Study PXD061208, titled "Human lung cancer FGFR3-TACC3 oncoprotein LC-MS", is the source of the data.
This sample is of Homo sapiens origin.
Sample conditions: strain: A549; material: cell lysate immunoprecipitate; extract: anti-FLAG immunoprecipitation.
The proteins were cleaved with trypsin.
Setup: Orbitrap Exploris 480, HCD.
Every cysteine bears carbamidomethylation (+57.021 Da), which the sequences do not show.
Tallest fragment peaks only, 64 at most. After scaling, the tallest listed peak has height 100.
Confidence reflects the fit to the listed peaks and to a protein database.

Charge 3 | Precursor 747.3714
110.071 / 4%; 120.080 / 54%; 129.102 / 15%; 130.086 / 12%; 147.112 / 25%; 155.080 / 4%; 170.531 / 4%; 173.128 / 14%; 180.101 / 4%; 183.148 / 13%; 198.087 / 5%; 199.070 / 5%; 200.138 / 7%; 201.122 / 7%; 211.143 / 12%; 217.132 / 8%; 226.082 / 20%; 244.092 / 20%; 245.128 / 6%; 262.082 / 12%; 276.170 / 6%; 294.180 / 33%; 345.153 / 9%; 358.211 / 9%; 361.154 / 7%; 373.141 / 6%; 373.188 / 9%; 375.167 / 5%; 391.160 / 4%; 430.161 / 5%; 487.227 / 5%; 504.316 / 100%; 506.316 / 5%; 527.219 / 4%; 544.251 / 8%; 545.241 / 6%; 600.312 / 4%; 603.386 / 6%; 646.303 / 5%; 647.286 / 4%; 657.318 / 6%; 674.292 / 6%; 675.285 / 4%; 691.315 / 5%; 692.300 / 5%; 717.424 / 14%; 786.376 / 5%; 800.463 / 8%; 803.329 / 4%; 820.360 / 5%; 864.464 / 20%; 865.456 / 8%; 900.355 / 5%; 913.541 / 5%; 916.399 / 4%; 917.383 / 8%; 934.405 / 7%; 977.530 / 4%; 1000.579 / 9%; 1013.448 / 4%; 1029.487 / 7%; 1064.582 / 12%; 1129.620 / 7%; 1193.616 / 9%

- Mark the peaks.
  147.11 → y1
294.18 → y2
504.32 → y4
603.39 → y5
717.42 → y6
864.46 → y7
977.53 → y8
1064.58 → y9
1193.62 → y10
244.09 → b2
391.16 → b3
545.24 → b5
692.30 → b6
820.36 → b7
934.41 → b8
129.10 → y1-H2O
130.09 → y1-NH3
276.17 → y2-H2O
800.46 → y7-CH4SO
913.54 → y8-CH4SO
1000.58 → y9-CH4SO
1129.62 → y10-CH4SO
226.08 → b2-H2O
527.22 → b5-H2O
674.29 → b6-H2O
675.29 → b6-NH3
803.33 → b7-NH3
916.40 → b8-H2O
917.38 → b8-NH3
1029.49 → b9-H2O
155.08 → GP internal
173.13 → SL-CO internal
183.15 → PL-CO internal
201.12 → SL internal
211.14 → PL internal
217.13 → PF-CO internal
245.13 → PF internal
262.08 → M(+15.99)N internal
358.21 → PLF internal
361.15 → M(+15.99)NV internal
373.19 → PFQ internal
375.17 → LM(+15.99)N internal
487.23 → PFQN internal
600.31 → PFQNL internal
120.08 → imm. F

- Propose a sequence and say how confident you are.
  ENFGPFQNLESLM(+15.99)NVPLFK
Conf.: high

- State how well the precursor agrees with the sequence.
  Expected m/z 747.3734; deviation -2.7 ppm.

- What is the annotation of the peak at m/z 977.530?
  The signal at m/z 977.530 is annotated y8: the last 8 residues (LMNVPLFK), charge 1+.